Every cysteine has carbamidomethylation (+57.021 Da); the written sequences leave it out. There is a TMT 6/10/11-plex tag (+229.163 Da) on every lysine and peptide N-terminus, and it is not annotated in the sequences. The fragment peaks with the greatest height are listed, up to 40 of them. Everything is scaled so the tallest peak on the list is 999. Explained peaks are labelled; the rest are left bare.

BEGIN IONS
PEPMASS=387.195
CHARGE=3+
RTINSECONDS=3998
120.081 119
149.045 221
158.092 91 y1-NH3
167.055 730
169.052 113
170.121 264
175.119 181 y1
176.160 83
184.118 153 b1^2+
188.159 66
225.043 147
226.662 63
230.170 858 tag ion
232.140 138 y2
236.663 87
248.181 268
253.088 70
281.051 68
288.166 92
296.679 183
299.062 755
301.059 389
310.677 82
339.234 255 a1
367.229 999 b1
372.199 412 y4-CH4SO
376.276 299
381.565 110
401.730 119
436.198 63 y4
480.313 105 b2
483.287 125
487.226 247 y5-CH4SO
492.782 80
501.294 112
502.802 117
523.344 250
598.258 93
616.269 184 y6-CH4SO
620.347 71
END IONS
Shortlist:
#1 HIEDGM(+15.99)GR, near certain
Elemental formula: C44[13C]4H79N14[15N]O16S
Calculated monoisotopic mass: 1158.5654 Da
Bond coverage: 5 of 7
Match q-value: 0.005
Precursor neutral mass: 1158.563 Da
Order not fixed by the main ion series: E3-D4, G5-M6

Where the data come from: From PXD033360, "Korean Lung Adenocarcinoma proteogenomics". Source organism: Homo sapiens. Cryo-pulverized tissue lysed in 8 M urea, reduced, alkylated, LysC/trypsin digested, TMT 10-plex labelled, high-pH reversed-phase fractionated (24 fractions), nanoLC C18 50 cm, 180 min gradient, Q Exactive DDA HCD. Experimental condition: material: lung tissue; clinical group: never-smoker lung adenocarcinoma without EGFR or ALK alteration; extract: tryptic peptides, high-pH reversed-phase fraction, global proteome; fraction: 12. Digestion was done with trypsin. Acquired on Q Exactive with HCD.